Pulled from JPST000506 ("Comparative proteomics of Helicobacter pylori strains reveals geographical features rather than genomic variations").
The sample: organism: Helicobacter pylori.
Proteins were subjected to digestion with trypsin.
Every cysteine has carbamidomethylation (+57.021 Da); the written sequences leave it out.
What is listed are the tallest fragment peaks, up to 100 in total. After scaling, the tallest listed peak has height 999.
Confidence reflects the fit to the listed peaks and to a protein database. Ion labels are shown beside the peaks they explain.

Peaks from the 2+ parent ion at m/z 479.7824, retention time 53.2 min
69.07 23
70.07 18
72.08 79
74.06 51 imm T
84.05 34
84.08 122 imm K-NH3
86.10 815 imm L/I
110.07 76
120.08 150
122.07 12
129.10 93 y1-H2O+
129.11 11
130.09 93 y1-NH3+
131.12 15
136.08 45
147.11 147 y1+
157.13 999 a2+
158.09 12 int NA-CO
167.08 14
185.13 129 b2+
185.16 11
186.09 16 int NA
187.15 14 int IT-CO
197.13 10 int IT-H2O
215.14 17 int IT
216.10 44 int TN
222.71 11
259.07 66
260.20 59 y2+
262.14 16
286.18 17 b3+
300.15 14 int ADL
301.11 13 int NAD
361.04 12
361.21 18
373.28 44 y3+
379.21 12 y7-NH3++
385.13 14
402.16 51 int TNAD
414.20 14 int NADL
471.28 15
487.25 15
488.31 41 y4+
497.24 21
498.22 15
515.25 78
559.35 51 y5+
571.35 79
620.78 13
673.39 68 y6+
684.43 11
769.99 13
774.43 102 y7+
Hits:
* AITNADLIK (prob. 50%)
* AITNADLLK (prob. 50%)
Observed mass: 957.550 Da